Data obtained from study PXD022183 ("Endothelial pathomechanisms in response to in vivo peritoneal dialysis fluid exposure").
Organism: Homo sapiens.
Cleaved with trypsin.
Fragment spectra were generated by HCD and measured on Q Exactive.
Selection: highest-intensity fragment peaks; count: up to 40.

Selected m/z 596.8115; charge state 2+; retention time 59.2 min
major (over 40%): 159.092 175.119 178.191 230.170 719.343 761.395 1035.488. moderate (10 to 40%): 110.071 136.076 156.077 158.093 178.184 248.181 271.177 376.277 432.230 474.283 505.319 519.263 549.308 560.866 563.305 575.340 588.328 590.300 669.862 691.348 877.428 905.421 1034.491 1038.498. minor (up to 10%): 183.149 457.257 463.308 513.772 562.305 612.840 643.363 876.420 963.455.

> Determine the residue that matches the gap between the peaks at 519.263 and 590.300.
Observed 71.037, residue mass 71.037, matched to alanine (A).

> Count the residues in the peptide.
8 residues long.

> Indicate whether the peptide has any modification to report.
Yes, it has a TMT 6/10/11-plex tag on the N-terminus.

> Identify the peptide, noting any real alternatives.
(tmt)-SDSAEWIR, near certain, 99%

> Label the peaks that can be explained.
b5 = 719.343; y1 = 175.119; tag ion = 230.170; imm. W = 159.092; y6 = 761.395; b6 = 905.421; y3 = 474.283; b4 = 590.300; b2 = 432.230; a5 = 691.348; a6 = 877.428; y2-NH3 = 271.177; b3 = 519.263; y1-NH3 = 158.093; y3-NH3 = 457.257; y7 = 876.420; a4 = 562.305

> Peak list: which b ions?
b2, b3, b4, b5 and b6.